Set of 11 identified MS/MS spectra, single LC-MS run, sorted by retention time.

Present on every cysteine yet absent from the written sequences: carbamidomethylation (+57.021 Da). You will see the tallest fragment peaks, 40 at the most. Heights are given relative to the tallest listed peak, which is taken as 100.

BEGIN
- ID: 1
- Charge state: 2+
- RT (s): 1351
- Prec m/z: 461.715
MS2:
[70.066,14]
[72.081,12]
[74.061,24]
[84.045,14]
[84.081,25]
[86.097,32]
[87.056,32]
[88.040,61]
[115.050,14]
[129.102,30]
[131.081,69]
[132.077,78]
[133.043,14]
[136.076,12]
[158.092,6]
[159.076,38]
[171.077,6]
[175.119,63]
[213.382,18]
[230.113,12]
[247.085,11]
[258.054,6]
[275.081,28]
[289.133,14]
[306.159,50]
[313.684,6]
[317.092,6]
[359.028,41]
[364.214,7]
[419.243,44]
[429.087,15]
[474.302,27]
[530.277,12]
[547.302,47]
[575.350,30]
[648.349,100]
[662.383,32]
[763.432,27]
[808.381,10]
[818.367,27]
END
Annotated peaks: 175.119 (y1+ +R), 306.159 (y2+ +M), 419.243 (y3+ +I), 547.302 (y4+ +Q), 648.349 (y5+ +T), 808.381 (y6+ +C), 275.081 (b2+ +NC), 158.092 (y1-NH3+), 289.133 (y2-NH3+), 530.277 (y4-NH3+), 258.054 (b2-NH3+), 87.056 (a1+), 247.085 (a2+), 230.113 (int(TQ)), 74.061 (Imm-T), 84.045 (Imm-Q-NH3), 86.097 (Imm-L/I), 133.043 (Imm-C(cam))
Candidate sequences:
  NCTQIMR | 0.99
Backbone bonds with an ion: 6 of 6 | Protein: Xylose isomerase (DPMN_174955, A0A9D4E6C1) | Order not shown by the fragments: none
Further peaks fit a co-eluting peptide: SATSTSIVR/2 at m/z 461.25, with 159.076 (b2+), 474.302 (y4+), 575.350 (y5+), 662.383 (y6+), 763.432 (y7+)

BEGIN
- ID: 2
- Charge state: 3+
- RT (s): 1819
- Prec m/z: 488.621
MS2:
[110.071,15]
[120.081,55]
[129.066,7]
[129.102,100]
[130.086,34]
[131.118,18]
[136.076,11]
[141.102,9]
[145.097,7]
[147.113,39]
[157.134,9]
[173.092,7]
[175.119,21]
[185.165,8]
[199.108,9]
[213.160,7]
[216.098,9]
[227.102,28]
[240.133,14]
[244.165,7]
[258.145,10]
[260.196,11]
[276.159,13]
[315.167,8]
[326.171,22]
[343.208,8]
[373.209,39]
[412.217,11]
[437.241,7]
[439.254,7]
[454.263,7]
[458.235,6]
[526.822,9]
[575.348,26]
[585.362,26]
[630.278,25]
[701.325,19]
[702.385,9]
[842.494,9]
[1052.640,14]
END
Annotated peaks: 147.113 (y1+ +K), 260.196 (y2+ +I), 585.362 (y5+ +PEV), 842.494 (y7+ +EK), 1052.640 (y9+ +PL), 526.822 (y9++), 575.348 (y10++ +P), 315.167 (b3+ +KDA), 412.217 (b4+ +P), 129.102 (y1-H2O+), 130.086 (y1-NH3+), 227.102 (b2-NH3+), 326.171 (int(PEV)), 437.241 (int(PPLE)), 439.254 (int(PEVI)), 454.263 (int(KPEV))
Candidate sequences:
  KDAPPLEKPEVIK | 0.99
Backbone bonds with an ion: 6 of 12 | Protein: 40S ribosomal protein S15 (DPMN_107047, A0A9D4QKN1) | Order not shown by the fragments: K1-A3, P5-L6, E7-K8, P9-V11

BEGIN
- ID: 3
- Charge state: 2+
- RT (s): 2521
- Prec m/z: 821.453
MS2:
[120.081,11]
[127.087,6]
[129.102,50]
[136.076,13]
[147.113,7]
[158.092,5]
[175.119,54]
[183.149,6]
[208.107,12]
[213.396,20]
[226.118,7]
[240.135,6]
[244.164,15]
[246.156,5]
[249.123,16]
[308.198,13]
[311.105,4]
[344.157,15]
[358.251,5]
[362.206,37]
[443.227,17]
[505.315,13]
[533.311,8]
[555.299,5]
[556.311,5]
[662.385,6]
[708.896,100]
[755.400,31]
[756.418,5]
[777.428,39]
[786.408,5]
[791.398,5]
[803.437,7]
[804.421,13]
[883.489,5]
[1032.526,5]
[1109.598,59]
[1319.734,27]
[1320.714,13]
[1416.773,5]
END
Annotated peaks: 175.119 (y1+ +R), 755.400 (y7+), 883.489 (y8+ +K), 1109.598 (y10+ +PE), 555.299 (y10++), 1319.734 (y12+ +PL), 1416.773 (y13+ +P), 708.896 (y13++), 226.118 (b3+ +GPA), 533.311 (b6+ +PPL), 158.092 (y1-NH3+), 208.107 (b3-H2O+), 1320.714 (b14-H2O+), 127.087 (a2+), 505.315 (a6+), 308.198 (int(PPL)), 662.385 (int(PPLPEK))
Candidate sequences:
  GPAPPLPEKPPSVAER | 0.90
Backbone bonds with an ion: 6 of 15 | Order not shown by the fragments: G1-A3, P5-L6, P7-E8, P10-E15

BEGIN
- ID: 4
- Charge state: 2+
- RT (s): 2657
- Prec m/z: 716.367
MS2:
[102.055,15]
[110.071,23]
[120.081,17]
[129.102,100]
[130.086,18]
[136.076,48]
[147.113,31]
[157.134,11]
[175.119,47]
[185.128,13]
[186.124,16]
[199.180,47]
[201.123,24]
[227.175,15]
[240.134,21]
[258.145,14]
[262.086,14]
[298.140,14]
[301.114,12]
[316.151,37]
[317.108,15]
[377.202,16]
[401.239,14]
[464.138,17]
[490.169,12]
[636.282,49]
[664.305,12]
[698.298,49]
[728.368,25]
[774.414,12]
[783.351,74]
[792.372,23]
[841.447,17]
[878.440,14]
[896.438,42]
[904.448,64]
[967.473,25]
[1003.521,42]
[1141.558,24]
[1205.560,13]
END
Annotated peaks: 175.119 (y1+ +R), 664.305 (y5+), 792.372 (y6+ +Q), 1205.560 (y10+), 227.175 (b2+ +LL), 728.368 (y6-CH4SO+), 841.447 (y7-CH4SO+), 1141.558 (y10-CH4SO+), 199.180 (a2+)
Candidate sequences:
  LLDGQIQDQM(ox)VR | 0.90
Backbone bonds with an ion: 4 of 11 | Protein: Tetraspanin (DPMN_165362, A0A9D4EVY7) | Order not shown by the fragments: D3-I6, D8-V11
Further peaks fit a co-eluting peptide: DSNM(ox)ALFGSDTEK/2 at m/z 715.81, with 147.113 (y1+), 317.108 (b3+), 377.202 (y3+), 636.282 (y6+), 783.351 (y7+), 896.438 (y8+), 967.473 (y9+)

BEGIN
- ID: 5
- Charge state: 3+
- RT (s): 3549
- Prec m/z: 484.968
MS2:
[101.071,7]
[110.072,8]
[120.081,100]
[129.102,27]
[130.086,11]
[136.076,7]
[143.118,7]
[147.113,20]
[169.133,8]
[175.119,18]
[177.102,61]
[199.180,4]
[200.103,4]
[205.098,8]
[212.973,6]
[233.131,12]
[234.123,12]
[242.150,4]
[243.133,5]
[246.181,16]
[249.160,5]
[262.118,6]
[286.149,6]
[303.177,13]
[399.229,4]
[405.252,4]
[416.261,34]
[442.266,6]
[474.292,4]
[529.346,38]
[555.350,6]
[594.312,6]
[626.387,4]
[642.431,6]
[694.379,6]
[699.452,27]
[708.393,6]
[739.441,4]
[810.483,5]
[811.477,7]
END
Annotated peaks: 175.119 (y1+ +R), 303.177 (y2+ +Q), 416.261 (y3+ +L), 529.346 (y4+ +L), 642.431 (y5+ +L), 699.452 (y6+ +G), 442.266 (b4+), 555.350 (b5+ +L), 626.387 (b6+ +A), 286.149 (y2-NH3+), 810.483 (y7-NH3+), 101.071 (Imm-Q)
Candidate sequences:
  AKELLAQGLLLQR | 0.98
Backbone bonds with an ion: 9 of 12 | Protein: Eukaryotic translation initiation factor 3 subunit C (DPMN_006469, A0A9D4MRZ6) | Order not shown by the fragments: A1-L4

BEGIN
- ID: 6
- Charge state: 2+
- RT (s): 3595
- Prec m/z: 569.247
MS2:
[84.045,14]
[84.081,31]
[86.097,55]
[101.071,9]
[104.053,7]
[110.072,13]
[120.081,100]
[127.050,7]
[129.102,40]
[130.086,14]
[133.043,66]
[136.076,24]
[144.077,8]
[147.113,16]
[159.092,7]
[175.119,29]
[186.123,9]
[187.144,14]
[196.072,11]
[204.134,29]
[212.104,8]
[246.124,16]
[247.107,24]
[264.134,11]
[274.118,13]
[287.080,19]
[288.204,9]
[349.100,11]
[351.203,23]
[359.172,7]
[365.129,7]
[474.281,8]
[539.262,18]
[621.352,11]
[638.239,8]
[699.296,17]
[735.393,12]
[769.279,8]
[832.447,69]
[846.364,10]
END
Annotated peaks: 147.113 (y1+ +K), 204.134 (y2+ +G), 351.203 (y3+ +F), 539.262 (y5+ +GM), 699.296 (y6+ +C), 846.364 (y7+ +F), 129.102 (y1-H2O+), 130.086 (y1-NH3+), 186.123 (y2-H2O+), 274.118 (b2-H2O+), 638.239 (b5-H2O+), 769.279 (b6-H2O+), 101.071 (a1+), 264.134 (a2+), 349.100 (int(CGM)), 365.129 (int(FCG)), 84.045 (Imm-Q-NH3), 84.081 (Imm-K-NH3), 104.053 (Imm-M), 120.081 (Imm-F), 133.043 (Imm-C(cam)), 136.076 (Imm-Y)
Candidate sequences:
  QYFCGMFGK | 0.99
Backbone bonds with an ion: 6 of 8 | Protein: Saccharopine dehydrogenase (NAD(+), L-glutamate-forming) (DPMN_016854, A0A9D4S7J8) | Order not shown by the fragments: Q1-Y2, G5-M6

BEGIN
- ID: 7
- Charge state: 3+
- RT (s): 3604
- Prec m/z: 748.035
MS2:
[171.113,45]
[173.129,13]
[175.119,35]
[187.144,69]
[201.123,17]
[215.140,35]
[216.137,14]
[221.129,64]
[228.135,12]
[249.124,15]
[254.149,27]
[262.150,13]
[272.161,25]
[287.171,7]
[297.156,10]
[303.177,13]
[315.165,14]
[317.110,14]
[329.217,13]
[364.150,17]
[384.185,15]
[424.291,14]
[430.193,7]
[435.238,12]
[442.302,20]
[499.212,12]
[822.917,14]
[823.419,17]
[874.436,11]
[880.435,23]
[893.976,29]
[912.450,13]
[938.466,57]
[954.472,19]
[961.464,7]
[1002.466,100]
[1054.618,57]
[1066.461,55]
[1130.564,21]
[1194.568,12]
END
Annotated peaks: 175.119 (y1+ +R), 435.238 (y3+ +LM(ox)), 1066.461 (y9+), 1194.568 (y10+ +K), 171.113 (b2+ +GI), 272.161 (b3+ +T), 1002.466 (y9-CH4SO+), 1130.564 (y10-CH4SO+), 254.149 (b3-H2O+), 228.135 (int(GGI)), 315.165 (int(SGGI)), 317.110 (int(DSGG)), 329.217 (int(SIK)), 364.150 (int(TFD)), 442.302 (int(ISIK))
Candidate sequences:
  GITFDSGGISIKPSANM(ox)DLM(ox)R | 0.90
Backbone bonds with an ion: 6 of 20 | Protein: Cytosol aminopeptidase (DPMN_167154, A0A9D4IYI9) | Order not shown by the fragments: G1-I2, F4-I11, P13-D18, L19-M20

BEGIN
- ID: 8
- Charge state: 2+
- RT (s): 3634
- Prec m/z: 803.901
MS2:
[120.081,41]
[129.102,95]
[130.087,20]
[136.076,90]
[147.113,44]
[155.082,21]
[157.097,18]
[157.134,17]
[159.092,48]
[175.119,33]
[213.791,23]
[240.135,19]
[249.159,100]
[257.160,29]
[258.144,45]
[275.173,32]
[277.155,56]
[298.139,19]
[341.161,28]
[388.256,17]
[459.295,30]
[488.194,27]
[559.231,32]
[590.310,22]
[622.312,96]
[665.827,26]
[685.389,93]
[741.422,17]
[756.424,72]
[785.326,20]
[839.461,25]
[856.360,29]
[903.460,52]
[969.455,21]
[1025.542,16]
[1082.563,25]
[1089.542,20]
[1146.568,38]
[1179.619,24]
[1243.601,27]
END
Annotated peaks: 147.113 (y1+ +K), 275.173 (y2+ +Q), 388.256 (y3+ +L), 459.295 (y4+ +A), 685.389 (y6+ +PE), 756.424 (y7+ +A), 903.460 (y8+ +M(ox)), 1089.542 (y9+ +W), 1146.568 (y10+ +G), 622.312 (y11++ +P), 665.827 (y12++ +S), 277.155 (b2+ +LY), 129.102 (y1-H2O+), 130.087 (y1-NH3+), 257.160 (y2-H2O+), 258.144 (y2-NH3+), 839.461 (y8-CH4SO+), 1025.542 (y9-CH4SO+), 1082.563 (y10-CH4SO+), 1179.619 (y11-CH4SO+), 590.310 (y11-CH4SO++), 249.159 (a2+), 155.082 (int(PG)), 298.139 (int(APE)), 341.161 (int(PGW)), 488.194 (int(PGWM(ox))), 559.231 (int(PGWM(ox)A)), 136.076 (Imm-Y), 159.092 (Imm-W)
Candidate sequences:
  LYSPGWM(ox)APEALQK | 0.99
Backbone bonds with an ion: 11 of 13 | Protein: Protein kinase domain-containing protein (DPMN_108067, A0A9D4K8C6) | Order not shown by the fragments: L1-Y2, P9-E10

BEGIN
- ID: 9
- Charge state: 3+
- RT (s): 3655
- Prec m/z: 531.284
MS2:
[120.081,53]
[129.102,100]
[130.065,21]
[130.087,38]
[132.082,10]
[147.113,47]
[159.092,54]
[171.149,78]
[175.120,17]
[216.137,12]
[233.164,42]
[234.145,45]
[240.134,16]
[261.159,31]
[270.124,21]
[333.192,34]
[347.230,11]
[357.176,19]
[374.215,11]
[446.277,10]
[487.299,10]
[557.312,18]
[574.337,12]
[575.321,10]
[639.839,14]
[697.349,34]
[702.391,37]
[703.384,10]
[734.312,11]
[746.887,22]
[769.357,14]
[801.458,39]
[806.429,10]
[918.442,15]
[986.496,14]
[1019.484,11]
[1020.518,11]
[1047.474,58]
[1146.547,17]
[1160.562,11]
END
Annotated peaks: 147.113 (y1+ +K), 234.145 (y2+ +S), 347.230 (y3+ +I), 575.321 (y10++), 639.839 (y11++ +E), 697.349 (y12++ +D), 746.887 (y13++ +V), 129.102 (y1-H2O+), 130.087 (y1-NH3+), 216.137 (y2-H2O+), 171.149 (a2+), 120.081 (Imm-F)
Candidate sequences:
  VVDEFRADLAEISK | 0.99
Backbone bonds with an ion: 7 of 13 | Protein: Uncharacterized protein (DPMN_159604, A0A9D4IQV8) | Order not shown by the fragments: F5-E11
Further peaks fit a co-eluting peptide: FLVSQLAAGR/2 at m/z 531.31, with 175.120 (y1+), 261.159 (b2+), 374.215 (y4+), 487.299 (y5+), 702.391 (y7+), 801.458 (y8+)

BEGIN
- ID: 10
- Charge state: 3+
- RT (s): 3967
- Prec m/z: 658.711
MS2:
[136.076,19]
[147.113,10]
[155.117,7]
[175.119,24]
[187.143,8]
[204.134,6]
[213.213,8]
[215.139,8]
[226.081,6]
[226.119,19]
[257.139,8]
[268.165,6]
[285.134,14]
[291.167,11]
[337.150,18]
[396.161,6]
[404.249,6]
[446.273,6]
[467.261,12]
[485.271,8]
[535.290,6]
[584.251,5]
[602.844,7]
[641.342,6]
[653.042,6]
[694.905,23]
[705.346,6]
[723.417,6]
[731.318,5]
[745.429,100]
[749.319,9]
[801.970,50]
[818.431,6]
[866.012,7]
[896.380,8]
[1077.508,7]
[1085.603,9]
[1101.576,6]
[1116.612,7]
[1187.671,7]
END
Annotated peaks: 175.119 (y1+ +R), 602.844 (y11++), 694.905 (y13++ +AI), 745.429 (y14++ +T), 801.970 (y15++ +I), 866.012 (y16++ +K), 485.271 (b4+), 723.417 (b13++), 1116.612 (y10-NH3+), 226.081 (b2-H2O+), 467.261 (b4-H2O+), 187.143 (int(IT-CO)), 215.139 (int(IT))
Candidate sequences:
  ENKITAIASTIRFPGSLR | 0.90
Backbone bonds with an ion: 7 of 17 | Protein: Uncharacterized protein (DPMN_001921, A0A9D4RQR9) | Order not shown by the fragments: E1-N2, A6-I7, A8-F13, P14-L17
Further peaks fit a co-eluting peptide: HFETSFFFEEHMISGK/3 at m/z 658.30, with 147.113 (y1+), 204.134 (y2+), 285.134 (b2+), 291.167 (y3+), 404.249 (y4+), 535.290 (y5+), 1077.508 (y9+)

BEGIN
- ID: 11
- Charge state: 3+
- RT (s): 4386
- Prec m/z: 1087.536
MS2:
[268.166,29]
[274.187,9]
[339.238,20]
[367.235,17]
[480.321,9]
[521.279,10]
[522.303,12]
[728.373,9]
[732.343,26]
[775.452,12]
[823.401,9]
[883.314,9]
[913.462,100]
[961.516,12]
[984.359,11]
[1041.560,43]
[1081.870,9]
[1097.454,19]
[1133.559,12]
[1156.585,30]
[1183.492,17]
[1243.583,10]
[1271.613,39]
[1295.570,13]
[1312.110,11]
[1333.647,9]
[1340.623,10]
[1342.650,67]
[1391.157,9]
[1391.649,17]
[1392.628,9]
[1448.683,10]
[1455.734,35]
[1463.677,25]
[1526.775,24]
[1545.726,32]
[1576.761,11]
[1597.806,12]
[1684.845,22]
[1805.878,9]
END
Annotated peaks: 522.303 (y4+), 913.462 (y7+ +PMY), 1041.560 (y8+ +K), 521.279 (y8++), 1156.585 (y9+ +D), 1271.613 (y10+ +D), 1342.650 (y11+ +A), 1455.734 (y12+ +L), 728.373 (y12++), 1526.775 (y13+ +A), 1597.806 (y14+ +A), 1684.845 (y15+ +S), 1243.583 (y23++), 1312.110 (y24++ +H), 1340.623 (y25++ +G), 1391.157 (y26++ +T), 268.166 (b3+ +GPL), 367.235 (b4+ +V), 480.321 (b5+ +L), 775.452 (b8+ +TGH), 961.516 (b10+ +GE), 1133.559 (b12+ +GD), 1463.677 (b15+ +SQD), 732.343 (b15++), 1576.761 (b16+ +I), 1805.878 (b19+ +SAA), 823.401 (b17-H2O++), 339.238 (a4+), 1081.870 (precursor-NH3+++), 1391.649 (y26++ iso1)
Candidate sequences:
  GPLVLTGHGEGDSQDISAALADDKPMYALYR | 0.99
Backbone bonds with an ion: 19 of 30 | Protein: Coactosin-like protein (DPMN_149713, A0A9D4J1C8) | Order not shown by the fragments: G1-L3, G9-E10, G11-D12, S13-D15, P25-Y27, A28-R31

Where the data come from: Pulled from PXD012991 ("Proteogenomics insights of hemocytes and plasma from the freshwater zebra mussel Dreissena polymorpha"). Sample source (organism): Dreissena polymorpha. The proteins underwent trypsin digestion. Measured on Q Exactive.